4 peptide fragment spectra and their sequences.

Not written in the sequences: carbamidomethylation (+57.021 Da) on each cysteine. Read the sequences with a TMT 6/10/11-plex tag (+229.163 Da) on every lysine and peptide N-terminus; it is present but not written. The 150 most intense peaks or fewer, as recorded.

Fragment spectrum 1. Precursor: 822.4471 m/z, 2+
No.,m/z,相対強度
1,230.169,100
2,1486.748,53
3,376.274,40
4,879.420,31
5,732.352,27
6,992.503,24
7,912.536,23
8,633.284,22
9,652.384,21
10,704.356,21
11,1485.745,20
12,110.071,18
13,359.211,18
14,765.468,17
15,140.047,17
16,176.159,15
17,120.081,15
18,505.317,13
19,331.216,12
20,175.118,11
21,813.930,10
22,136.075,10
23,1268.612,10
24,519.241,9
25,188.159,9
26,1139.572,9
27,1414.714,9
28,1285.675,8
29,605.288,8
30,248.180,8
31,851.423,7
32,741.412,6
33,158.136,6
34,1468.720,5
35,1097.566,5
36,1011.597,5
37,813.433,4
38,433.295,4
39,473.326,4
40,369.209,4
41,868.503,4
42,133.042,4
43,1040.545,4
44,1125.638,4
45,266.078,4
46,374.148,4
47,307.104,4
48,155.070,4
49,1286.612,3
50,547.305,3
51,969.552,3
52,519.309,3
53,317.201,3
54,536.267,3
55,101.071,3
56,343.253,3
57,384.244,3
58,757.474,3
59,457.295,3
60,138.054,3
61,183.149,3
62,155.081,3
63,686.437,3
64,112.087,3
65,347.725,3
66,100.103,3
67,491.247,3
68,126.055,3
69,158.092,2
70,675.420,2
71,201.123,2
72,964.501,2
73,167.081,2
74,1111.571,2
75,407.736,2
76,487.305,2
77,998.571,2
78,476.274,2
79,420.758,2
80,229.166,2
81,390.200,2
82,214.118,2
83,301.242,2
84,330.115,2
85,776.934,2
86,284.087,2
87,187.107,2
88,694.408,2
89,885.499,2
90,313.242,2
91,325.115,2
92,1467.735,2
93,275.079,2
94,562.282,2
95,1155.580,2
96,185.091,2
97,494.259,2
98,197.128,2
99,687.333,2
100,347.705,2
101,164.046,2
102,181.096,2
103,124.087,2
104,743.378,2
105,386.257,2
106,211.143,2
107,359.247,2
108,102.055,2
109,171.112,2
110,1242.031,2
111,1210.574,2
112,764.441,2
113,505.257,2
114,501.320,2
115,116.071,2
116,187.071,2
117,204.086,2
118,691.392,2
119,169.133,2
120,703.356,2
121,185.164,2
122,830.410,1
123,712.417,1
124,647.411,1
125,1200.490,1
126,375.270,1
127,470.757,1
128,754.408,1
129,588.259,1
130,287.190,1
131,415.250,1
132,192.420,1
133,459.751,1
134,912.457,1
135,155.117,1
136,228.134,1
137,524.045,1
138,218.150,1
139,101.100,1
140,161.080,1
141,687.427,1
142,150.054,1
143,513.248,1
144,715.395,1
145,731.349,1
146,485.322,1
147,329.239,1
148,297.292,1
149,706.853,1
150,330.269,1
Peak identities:
- 230.169: intact tag
- 376.274: y1
- 879.420: b5
- 732.352: b4
- 992.503: b6
- 912.536: y5
- 633.284: b3
- 652.384: y3
- 704.356: a4
- 359.211: b1
- 765.468: y4
- 120.081: imm. F
- 505.317: y2
- 331.216: a1
- 813.930: prec-NH3²⁺
- 1268.612: b8
- 519.241: b2
- 1139.572: b7
- 1285.675: y8
- 605.288: a3
- 851.423: a5
- 1011.597: y6
- 813.433: prec-H2O²⁺
- 133.042: imm. C(cam)
- 1125.638: y7
- 374.148: internal CNV
- 491.247: a2
- 1111.571: a7
- 487.305: y2-H2O
- 390.200: internal LFE
- 214.118: internal NV
- 275.079: internal CN
- 359.247: y1-NH3
- 102.055: imm. E
Candidates, best first: {"ECNVFLFEK": "99%"}

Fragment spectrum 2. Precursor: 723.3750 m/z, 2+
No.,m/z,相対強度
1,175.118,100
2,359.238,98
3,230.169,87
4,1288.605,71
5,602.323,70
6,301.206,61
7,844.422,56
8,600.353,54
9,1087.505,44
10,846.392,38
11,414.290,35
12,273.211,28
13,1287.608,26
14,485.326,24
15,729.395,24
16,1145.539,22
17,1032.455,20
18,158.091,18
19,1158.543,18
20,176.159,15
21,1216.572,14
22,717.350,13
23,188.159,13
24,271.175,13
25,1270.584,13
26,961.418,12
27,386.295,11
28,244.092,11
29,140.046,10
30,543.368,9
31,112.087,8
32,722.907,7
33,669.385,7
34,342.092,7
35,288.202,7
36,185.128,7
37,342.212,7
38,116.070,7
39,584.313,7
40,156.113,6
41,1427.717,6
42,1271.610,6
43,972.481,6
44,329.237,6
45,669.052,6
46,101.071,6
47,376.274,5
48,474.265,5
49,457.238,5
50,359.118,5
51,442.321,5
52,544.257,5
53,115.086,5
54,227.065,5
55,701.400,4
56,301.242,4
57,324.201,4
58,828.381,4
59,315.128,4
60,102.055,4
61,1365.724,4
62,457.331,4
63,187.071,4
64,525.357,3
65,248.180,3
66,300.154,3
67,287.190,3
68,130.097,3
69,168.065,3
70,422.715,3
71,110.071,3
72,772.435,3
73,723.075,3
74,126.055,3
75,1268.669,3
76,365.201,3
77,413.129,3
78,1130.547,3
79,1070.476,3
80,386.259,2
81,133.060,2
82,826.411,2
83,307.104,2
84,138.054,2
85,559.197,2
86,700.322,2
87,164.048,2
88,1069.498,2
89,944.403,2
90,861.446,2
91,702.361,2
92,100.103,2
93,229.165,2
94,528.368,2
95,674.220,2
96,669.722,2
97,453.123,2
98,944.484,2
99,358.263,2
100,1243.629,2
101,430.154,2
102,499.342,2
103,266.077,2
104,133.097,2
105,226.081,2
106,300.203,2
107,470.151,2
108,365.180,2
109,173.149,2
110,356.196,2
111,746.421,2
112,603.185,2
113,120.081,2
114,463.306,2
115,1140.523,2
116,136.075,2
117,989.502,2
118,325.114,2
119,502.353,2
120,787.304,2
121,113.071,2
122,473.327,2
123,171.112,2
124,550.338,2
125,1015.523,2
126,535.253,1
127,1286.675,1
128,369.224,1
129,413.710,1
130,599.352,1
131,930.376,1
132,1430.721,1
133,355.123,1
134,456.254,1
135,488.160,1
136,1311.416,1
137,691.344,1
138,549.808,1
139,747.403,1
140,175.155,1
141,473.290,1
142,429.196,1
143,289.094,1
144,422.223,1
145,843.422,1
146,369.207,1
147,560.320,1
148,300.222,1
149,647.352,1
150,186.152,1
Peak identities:
- 175.118: y1
- 359.238: y3
- 230.169: intact tag
- 602.323: y5
- 301.206: b1
- 844.422: b6
- 600.353: b4
- 1087.505: b8
- 846.392: y7
- 414.290: b2
- 273.211: a1
- 485.326: b3
- 729.395: b5
- 1145.539: y10
- 1032.455: y9
- 158.091: y1-NH3
- 1158.543: b9
- 717.350: y6
- 271.175: y2-NH3
- 961.418: y8
- 386.295: a2
- 244.092: internal DQ
- 112.087: imm. R-NH3
- 288.202: y2
- 185.128: internal LA
- 342.212: y3-NH3
- 584.313: y5-H2O
- 972.481: b7
- 101.071: imm. Q
- 474.265: y4
- 457.238: y4-NH3
- 359.118: internal DQD
- 701.400: a5
- 828.381: y7-H2O
- 315.128: internal QDA
- 102.055: imm. E
- 457.331: a3
- 187.071: internal AD
- 300.154: internal LAD
- 1130.547: a9
- 1070.476: b8-NH3
- 826.411: b6-H2O
- 700.322: y6-NH3
- 1069.498: b8-H2O
- 944.484: a7
- 430.154: internal DQDA
- 1140.523: b9-H2O
- 456.254: y4-H2O
- 488.160: internal DEDQ
- 429.196: internal LADE
Candidates, best first: {"ALADEDQDALR": "99%"}

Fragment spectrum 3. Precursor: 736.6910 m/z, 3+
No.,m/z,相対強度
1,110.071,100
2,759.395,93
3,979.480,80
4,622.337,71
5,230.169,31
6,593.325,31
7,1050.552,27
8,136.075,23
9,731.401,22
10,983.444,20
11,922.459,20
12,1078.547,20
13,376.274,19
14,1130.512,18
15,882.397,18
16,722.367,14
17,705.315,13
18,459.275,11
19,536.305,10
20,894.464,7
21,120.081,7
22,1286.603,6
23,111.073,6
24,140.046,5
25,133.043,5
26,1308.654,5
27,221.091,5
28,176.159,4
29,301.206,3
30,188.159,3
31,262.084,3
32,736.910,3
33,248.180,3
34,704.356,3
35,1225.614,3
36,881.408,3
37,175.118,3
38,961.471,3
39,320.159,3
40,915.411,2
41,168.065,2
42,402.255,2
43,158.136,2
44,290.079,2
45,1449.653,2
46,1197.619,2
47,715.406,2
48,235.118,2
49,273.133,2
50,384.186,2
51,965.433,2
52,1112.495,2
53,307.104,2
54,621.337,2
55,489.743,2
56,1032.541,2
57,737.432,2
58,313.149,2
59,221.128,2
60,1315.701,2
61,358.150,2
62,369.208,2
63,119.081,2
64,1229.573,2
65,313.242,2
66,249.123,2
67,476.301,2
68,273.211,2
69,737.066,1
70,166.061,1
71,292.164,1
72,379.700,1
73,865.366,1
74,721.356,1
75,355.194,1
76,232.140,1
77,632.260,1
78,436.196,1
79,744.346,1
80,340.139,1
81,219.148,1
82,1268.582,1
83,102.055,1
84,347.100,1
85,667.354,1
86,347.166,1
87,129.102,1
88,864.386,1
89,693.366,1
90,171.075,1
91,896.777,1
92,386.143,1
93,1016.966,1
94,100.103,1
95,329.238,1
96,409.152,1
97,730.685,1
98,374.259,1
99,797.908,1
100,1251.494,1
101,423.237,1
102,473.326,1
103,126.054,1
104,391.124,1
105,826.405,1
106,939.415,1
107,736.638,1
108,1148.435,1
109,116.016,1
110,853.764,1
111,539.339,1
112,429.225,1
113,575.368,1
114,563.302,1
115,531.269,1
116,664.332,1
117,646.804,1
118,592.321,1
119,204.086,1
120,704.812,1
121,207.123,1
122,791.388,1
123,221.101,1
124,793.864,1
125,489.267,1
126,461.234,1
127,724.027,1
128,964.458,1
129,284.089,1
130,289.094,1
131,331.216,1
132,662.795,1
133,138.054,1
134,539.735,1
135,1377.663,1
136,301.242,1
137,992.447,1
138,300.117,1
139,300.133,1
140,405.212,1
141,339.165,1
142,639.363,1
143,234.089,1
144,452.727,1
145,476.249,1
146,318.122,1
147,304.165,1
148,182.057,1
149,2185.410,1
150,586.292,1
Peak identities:
- 110.071: imm. H
- 759.395: b5
- 979.480: b7
- 622.337: b4
- 230.169: intact tag
- 593.325: y3
- 1050.552: a8
- 136.075: imm. Y
- 731.401: a5
- 983.444: y6
- 922.459: b6
- 1078.547: b8
- 376.274: y1
- 1130.512: y7
- 882.397: y5
- 722.367: y4
- 459.275: b3
- 536.305: y2
- 894.464: a6
- 120.081: imm. F
- 1286.603: y9
- 111.073: imm. H 13C
- 133.043: imm. C(cam)
- 1308.654: b10-H2O
- 221.091: internal GY
- 301.206: b1
- 262.084: internal TC
- 704.356: y4-H2O
- 1225.614: b9
- 961.471: b7-H2O
- 320.159: internal YGV
- 402.255: b2
- 290.079: internal CE
- 1449.653: y10
- 1197.619: a9
- 965.433: y6-H2O
- 1112.495: y7-H2O
- 221.128: internal FT-CO
- 358.150: internal GYH
- 1229.573: y8
- 249.123: internal FT
- 273.211: a1
- 865.366: y5-NH3
- 1268.582: y9-H2O
- 102.055: imm. E
- 347.100: internal CEG
- 864.386: y5-H2O
- 409.152: internal FTC
- 730.685: prec-H2O³⁺
- 374.259: a2
- 391.124: internal TCE
- 793.864: y11²⁺
- 405.212: internal GVFT
- 234.089: internal TC-CO
- 452.727: b6-H2O²⁺
- 304.165: internal GVF
Candidates, best first: {"ATGYHYGVFTCEGCK": "99%"}

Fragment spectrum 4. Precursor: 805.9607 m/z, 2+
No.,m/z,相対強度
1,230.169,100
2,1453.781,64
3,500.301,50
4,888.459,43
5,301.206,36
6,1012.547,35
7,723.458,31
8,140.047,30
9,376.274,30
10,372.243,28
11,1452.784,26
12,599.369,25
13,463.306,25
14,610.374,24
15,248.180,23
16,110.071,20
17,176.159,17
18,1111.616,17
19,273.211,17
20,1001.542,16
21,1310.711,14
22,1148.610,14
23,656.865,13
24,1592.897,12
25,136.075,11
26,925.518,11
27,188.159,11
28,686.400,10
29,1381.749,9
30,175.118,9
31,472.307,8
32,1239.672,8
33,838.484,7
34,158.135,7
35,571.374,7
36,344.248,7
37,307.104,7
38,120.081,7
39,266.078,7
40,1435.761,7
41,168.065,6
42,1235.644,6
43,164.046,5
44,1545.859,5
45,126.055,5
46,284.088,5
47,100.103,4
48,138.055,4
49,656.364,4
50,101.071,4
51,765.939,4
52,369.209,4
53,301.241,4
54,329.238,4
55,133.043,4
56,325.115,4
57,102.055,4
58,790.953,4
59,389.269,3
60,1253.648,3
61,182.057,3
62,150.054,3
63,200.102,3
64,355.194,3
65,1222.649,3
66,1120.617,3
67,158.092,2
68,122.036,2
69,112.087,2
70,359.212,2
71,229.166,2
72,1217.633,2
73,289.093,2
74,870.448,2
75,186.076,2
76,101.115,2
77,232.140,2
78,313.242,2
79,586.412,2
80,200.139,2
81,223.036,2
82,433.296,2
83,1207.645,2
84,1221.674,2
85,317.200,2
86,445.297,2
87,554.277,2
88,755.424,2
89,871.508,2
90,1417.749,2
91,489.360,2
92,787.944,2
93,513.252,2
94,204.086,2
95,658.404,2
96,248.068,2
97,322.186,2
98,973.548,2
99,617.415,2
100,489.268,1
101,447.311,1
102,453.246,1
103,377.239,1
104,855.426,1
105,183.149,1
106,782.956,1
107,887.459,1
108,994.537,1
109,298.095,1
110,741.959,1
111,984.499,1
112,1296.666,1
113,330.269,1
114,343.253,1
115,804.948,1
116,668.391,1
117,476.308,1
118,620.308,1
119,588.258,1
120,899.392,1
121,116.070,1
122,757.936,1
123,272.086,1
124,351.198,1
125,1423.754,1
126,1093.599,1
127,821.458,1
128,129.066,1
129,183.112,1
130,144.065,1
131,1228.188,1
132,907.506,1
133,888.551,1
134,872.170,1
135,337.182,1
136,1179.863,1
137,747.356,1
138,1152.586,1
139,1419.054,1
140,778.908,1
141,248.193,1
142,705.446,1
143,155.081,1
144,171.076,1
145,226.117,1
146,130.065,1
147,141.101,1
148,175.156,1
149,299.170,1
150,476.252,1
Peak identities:
- 230.169: intact tag
- 500.301: b3
- 888.459: b7
- 301.206: b1
- 1012.547: y7
- 723.458: y4
- 376.274: y1
- 372.243: b2
- 599.369: b4
- 463.306: y2
- 610.374: y3
- 1111.616: y8
- 273.211: a1
- 1001.542: b8
- 1310.711: y10
- 1148.610: b9
- 925.518: y6
- 686.400: b5
- 472.307: a3
- 1239.672: y9
- 838.484: y5
- 571.374: a4
- 344.248: a2
- 120.081: imm. F
- 1235.644: b10
- 101.071: imm. Q
- 200.102: internal AQ
- 1222.649: y9-NH3
- 1120.617: a9
- 1217.633: b10-H2O
- 870.448: b7-H2O
- 1207.645: a10
- 1221.674: y9-H2O
- 445.297: y2-H2O
- 755.424: b6-H2O
- 658.404: a5
- 973.548: a8
- 994.537: y7-H2O
- 668.391: b5-H2O
- 1093.599: y8-H2O
- 821.458: y5-NH3
- 907.506: y6-H2O
- 705.446: y4-H2O
- 299.170: internal AQV
Candidates, best first: {"AAQVSSDIFSK": "99%"}

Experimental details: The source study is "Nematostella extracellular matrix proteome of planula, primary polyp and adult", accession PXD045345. The biological material was derived from Nematostella vectensis. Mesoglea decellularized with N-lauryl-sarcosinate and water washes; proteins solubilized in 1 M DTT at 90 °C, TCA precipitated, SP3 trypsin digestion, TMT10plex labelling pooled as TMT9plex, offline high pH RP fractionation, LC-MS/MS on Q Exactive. The sample: material: decellularized mesoglea (extracellular matrix). Protease used: trypsin. Acquired on Q Exactive.